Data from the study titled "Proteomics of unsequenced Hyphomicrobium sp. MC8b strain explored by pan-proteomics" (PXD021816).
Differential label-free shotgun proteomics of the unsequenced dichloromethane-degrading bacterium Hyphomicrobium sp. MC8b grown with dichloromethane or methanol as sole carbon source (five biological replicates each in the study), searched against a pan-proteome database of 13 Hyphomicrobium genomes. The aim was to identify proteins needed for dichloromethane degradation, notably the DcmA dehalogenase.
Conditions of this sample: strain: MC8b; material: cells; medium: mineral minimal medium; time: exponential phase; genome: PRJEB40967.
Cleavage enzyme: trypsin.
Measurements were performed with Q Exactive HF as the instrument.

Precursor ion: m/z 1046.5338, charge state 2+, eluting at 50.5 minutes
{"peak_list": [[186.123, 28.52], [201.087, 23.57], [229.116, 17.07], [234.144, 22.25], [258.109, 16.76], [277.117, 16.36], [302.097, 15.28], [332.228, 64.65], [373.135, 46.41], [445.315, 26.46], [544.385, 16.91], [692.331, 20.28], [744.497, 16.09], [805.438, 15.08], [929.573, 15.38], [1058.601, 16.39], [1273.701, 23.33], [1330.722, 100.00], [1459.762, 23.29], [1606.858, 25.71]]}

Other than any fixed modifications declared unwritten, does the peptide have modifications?
No.

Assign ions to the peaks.
  332.228 y3 +GKK
  445.315 y4 +I
  544.385 y5 +V
  744.497 y7 +SL
  929.573 y9 +GQ
  1058.601 y10 +E
  1273.701 y13 +GSA
  1330.722 y14 +G
  1459.762 y15 +E
  1606.858 y16 +F
  229.116 b2 +ID
  186.123 int(GK)
  201.087 int(EA)
  258.109 int(GEA)
  277.117 int(FE)
  302.097 int(DGE)
  373.135 int(DGEA)

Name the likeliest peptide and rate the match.
IDGEAFEGGSAEGQSLVIGKK 0.99

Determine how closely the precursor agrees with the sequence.
The expected m/z is 1046.5315, making the error +2.2 ppm.

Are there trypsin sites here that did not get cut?
Yes, 1; the enzyme did not cut after K20.

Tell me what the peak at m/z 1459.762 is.
m/z 1459.762: y15, the last 15 residues (EGGSAEGQSLVIGKK), charge 1+.

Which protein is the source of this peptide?
Trigger factor (tig, A0A1I7NGF0, Hyphomicrobium facile), residues 182 to 202.